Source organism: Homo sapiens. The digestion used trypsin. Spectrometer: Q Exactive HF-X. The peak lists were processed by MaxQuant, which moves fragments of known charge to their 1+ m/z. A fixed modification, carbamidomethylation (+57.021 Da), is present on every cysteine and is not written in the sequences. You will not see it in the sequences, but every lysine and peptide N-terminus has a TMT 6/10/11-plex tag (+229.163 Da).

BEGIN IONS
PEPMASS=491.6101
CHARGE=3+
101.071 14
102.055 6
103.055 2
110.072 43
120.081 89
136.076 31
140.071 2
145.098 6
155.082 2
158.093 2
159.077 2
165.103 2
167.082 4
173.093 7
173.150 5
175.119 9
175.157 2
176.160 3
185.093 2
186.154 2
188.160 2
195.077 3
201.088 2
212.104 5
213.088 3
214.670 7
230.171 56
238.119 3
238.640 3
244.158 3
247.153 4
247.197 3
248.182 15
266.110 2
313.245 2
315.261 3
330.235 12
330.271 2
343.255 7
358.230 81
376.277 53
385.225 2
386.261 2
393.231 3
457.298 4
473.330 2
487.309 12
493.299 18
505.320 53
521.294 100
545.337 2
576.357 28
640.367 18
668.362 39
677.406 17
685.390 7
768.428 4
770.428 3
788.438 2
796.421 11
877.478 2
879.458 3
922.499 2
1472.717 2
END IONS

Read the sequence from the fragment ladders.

The precursor ion at m/z 491.6101 carries charge 3+, so its neutral mass is 1471.808 Da.

In the y series, reading runs from the C-terminus and begins at water plus a proton (19.018):
y1 376.277: +357.259 = K(+229.16)
y2 505.320: +129.043 = E
y3 576.357: +71.037 = A
y4 677.406: +101.049 = T
From: last y ion; to: whole peptide (MH+); difference: 795.41 = a stretch of undetermined residues

b series, N-terminal end first, starting from the mass of a proton (1.007):
b1 358.230: +357.223 = Q with the terminal +229.16
b2 521.294: +163.064 = Y
b3 668.362: +147.068 = F
b4 796.421: +128.059 = Q

The matched peptide is QYFQTAEK, calculated mass 1471.808 Da.

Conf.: high
Peak assignments:
376.277	y1+
505.320	y2+
576.357	y3+
677.406	y4+
358.230	b1+
521.294	b2+
668.362	b3+
796.421	b4+
487.309	y2-H2O+
244.158	y2-H2O++
788.438	y5-NH3+
879.458	b5-H2O+
330.235	a1+
493.299	a2+
640.367	a3+
768.428	a4+
145.098	internal TA-CO
155.082	internal TA-H2O
173.093	internal TA
201.088	internal AE
101.071	Q immonium
102.055	E immonium
120.081	F immonium
136.076	Y immonium
230.171	intact tag